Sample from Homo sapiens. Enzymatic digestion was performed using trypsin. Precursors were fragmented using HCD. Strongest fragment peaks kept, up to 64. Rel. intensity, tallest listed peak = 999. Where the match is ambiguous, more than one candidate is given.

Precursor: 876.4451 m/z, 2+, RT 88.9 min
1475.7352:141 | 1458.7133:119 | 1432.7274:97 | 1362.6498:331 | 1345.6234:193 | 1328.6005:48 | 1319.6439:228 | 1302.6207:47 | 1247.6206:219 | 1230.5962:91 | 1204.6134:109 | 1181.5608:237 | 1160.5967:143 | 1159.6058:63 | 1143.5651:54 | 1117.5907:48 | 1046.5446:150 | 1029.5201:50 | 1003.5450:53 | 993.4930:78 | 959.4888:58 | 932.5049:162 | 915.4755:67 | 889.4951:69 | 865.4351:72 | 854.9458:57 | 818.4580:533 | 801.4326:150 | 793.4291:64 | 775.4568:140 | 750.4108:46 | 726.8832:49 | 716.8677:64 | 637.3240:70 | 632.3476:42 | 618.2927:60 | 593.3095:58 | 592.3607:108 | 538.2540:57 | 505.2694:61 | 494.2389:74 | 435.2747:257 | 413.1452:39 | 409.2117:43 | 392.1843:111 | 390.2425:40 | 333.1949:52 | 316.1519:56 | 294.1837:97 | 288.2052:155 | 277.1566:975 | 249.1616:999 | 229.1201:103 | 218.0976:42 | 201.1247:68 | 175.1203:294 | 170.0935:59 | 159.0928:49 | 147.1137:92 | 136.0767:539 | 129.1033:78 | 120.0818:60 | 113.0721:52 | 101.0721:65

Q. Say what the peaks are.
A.
175.1203  y1 +R
288.2052  y2 +L
435.2747  y3 +F
592.3607  y4 +R(cit)
818.4580  y6 +PE
932.5049  y7 +N
1046.5446  y8 +N
1160.5967  y9 +N
1247.6206  y10 +S
1362.6498  y11 +D
1475.7352  y12 +I
277.1566  b2 +IY
390.2425  b3 +I
505.2694  b4 +D
801.4326  y6-NH3
915.4755  y7-NH3
1029.5201  y8-NH3
1143.5651  y9-NH3
1230.5962  y10-NH3
1345.6234  y11-NH3
1458.7133  y12-NH3
249.1616  a2
201.1247  ID-CO internal
229.1201  ID internal
316.1519  IDS internal
392.1843  YID internal
120.0818  immonium F
136.0767  immonium Y

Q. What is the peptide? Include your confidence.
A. IYIDSNNNPER(cit)FLR (prob. 0.99)

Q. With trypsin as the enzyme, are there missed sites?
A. Zero missed sites.

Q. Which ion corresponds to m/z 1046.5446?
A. m/z 1046.5446 is due to y8, that is, the last 8 residues (NNPERFLR), charge 1+.